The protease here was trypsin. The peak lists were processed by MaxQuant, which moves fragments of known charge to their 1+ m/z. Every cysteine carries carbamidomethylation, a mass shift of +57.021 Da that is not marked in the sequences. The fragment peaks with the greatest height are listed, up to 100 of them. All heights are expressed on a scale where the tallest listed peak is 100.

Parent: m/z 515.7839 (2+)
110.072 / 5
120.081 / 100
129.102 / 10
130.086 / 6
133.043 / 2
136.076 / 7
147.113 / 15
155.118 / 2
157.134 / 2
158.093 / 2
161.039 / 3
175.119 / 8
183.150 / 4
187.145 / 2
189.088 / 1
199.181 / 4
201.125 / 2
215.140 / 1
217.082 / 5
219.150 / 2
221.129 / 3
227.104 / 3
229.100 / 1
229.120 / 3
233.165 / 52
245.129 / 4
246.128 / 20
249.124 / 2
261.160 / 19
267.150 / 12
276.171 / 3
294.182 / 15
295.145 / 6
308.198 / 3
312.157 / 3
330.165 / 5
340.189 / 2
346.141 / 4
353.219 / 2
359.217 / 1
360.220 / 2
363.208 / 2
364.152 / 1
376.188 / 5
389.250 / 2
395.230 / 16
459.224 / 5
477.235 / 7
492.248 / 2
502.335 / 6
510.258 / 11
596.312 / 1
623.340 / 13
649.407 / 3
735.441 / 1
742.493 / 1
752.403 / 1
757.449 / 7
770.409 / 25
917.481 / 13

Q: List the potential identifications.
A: {"IFFLDTFK": "99%"}

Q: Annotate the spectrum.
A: 120.081 F immonium, 129.102 y1-H2O, 130.086 y1-NH3, 147.113 y1, 189.088 internal-DT-CO, 201.125 internal-LD-CO, 217.082 internal-DT, 221.129 internal-TF-CO, 229.120 internal-LD, 233.165 a2, 249.124 internal-TF, 261.160 b2, 267.150 internal-FF-CO, 276.171 y2-H2O, 294.182 y2, 295.145 internal-FF, 312.157 internal-LDT-H2O, 330.165 internal-LDT, 346.141 internal-DTF-H2O, 364.152 internal-DTF, 376.188 internal-FLD, 395.230 y3, 477.235 internal-FLDT, 492.248 y4-H2O, 510.258 y4, 623.340 y5, 752.403 y6-H2O, 770.409 y6, 917.481 y7

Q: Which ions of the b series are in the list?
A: b2.

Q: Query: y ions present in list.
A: y1, y2, y3, y4, y5, y6 and y7.

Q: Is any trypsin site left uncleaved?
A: Zero missed sites.

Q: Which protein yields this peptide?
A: WD repeat-containing protein 3 (LOC118264676, A0A9R0ECT3, Spodoptera frugiperda), residues 567 to 574; the same sequence is also encoded elsewhere (other genes: 3).